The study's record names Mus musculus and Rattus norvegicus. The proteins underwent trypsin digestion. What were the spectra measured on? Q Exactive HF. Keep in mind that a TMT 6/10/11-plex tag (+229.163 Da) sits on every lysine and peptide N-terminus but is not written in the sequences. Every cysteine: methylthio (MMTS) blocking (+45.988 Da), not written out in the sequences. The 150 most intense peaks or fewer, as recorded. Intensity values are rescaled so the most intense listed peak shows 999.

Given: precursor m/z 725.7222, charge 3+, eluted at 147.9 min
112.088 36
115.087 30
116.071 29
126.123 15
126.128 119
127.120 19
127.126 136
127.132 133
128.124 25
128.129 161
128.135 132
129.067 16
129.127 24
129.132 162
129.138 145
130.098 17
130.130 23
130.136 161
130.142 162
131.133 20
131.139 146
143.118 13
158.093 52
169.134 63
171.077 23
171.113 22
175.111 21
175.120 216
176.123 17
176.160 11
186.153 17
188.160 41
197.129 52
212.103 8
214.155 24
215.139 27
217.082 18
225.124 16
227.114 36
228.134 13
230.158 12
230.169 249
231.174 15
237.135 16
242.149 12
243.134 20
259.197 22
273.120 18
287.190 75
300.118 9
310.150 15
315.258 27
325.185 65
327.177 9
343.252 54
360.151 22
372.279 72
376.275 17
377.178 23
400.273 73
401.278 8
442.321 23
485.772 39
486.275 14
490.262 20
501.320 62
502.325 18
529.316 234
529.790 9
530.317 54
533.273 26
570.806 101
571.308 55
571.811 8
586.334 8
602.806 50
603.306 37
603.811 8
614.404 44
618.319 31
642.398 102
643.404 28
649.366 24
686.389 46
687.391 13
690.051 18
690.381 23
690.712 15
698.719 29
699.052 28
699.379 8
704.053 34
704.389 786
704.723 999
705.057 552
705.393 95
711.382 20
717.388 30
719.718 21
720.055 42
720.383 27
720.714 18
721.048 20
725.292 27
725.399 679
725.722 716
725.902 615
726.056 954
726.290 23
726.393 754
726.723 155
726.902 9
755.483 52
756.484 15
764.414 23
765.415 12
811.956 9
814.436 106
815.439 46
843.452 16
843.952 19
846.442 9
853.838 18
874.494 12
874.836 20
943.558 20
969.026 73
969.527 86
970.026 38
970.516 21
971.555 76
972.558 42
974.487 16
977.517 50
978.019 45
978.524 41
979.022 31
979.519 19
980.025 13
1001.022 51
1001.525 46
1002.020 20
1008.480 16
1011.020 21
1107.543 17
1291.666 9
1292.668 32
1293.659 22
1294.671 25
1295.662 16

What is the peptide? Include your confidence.
- GLEILTDM[Oxidation]SRPVQLSDR - secure, 99%

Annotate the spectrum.
112.088 → Imm-R-NH3
126.123 → tag reporter
126.128 → tag reporter
127.120 → tag reporter
127.126 → tag reporter
127.132 → tag reporter
128.124 → tag reporter
128.129 → tag reporter
128.135 → tag reporter
129.127 → tag reporter
129.132 → tag reporter
129.138 → tag reporter
130.130 → tag reporter
130.136 → tag reporter
130.142 → tag reporter
131.133 → tag reporter
131.139 → tag reporter
158.093 → y1-NH3
175.120 → y1
176.123 → y1 M+1
230.169 → cleaved tag
231.174 → cleaved tag M+1
259.197 → a1
273.120 → y2-NH3
287.190 → b1
325.185 → PVQ internal
360.151 → y3-NH3
372.279 → a2
377.178 → y3
400.273 → b2
401.278 → b2 M+1
485.772 → y8²⁺
486.275 → y8²⁺ M+1
490.262 → y4
501.320 → a3
502.325 → a3 M+1
529.316 → b3
530.317 → b3 M+1
570.806 → y10-CH4SO²⁺
571.308 → y10-CH4SO²⁺ M+1
571.811 → y10-CH4SO²⁺ M+2
602.806 → y10²⁺
603.306 → y10²⁺ M+1
603.811 → y10²⁺ M+2
614.404 → a4
618.319 → y5
642.398 → b4
643.404 → b4 M+1
704.389 → prec-CH4SO³⁺
704.723 → prec-CH4SO³⁺ M+1
705.057 → prec-CH4SO³⁺ M+2
705.393 → prec-CH4SO³⁺ M+3
717.388 → y6
719.718 → prec-H2O³⁺
720.055 → prec-H2O³⁺ M+1
720.383 → prec-H2O³⁺ M+2
720.714 → prec-H2O³⁺ M+3
725.722 → prec³⁺
726.056 → prec³⁺ M+1
726.393 → prec³⁺ M+2
726.723 → prec³⁺ M+3
755.483 → b5
756.484 → b5 M+1
814.436 → y7
815.439 → y7 M+1
843.452 → b13²⁺
843.952 → b13²⁺ M+1
943.558 → a7
971.555 → b7
972.558 → b7 M+1
1001.022 → b16²⁺
1001.525 → b16²⁺ M+1
1002.020 → b16²⁺ M+2

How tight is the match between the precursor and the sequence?
Theoretical m/z = 725.7262, thus error = -5.5 ppm.